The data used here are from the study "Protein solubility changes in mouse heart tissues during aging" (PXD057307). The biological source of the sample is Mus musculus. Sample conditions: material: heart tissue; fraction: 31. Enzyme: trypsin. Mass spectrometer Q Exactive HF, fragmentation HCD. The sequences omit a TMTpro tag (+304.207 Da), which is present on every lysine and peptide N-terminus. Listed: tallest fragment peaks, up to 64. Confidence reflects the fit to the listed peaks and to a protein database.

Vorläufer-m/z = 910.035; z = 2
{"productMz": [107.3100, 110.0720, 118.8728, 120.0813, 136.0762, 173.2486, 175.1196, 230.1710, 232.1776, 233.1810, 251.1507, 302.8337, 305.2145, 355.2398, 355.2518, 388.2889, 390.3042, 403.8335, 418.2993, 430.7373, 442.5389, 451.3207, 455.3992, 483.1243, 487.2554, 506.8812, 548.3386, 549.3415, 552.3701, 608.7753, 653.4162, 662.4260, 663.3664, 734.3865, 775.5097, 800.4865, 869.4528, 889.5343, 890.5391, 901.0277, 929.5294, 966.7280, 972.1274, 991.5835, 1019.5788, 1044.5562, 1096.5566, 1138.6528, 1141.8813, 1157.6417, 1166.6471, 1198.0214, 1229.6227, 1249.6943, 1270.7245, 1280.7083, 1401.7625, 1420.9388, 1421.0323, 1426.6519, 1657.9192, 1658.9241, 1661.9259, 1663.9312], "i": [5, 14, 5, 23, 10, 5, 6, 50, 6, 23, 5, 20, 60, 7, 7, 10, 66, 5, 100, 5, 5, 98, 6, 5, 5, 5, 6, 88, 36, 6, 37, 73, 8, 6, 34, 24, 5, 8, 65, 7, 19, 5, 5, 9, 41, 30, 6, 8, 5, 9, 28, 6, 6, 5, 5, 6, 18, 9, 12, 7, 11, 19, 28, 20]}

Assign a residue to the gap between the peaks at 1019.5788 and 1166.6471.
Taking the difference yields 147.0683, in agreement with phenylalanine (F), residue mass 147.0684.

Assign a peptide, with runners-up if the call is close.
IMLLDEFTTK
Match confidence: 99%
Not ruled out: none found

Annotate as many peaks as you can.
451.3207 [y1]; 552.3701 [y2]; 653.4162 [y3]; 800.4865 [y4]; 929.5294 [y5]; 1044.5562 [y6]; 1157.6417 [y7]; 1270.7245 [y8]; 1401.7625 [y9]; 418.2993 [b1]; 549.3415 [b2]; 662.4260 [b3]; 775.5097 [b4]; 890.5391 [b5]; 1019.5788 [b6]; 1166.6471 [b7]; 1249.6943 [b8-H2O]; 390.3042 [a1]; 991.5835 [a6]; 1138.6528 [a7]; 901.0277 [precursor-H2O++]; 120.0813 [F immonium]; 305.2145 [cleaved tag]

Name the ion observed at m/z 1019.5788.
For m/z 1019.5788, the assignment is b6: the first 6 residues (IMLLDE), charge 1+.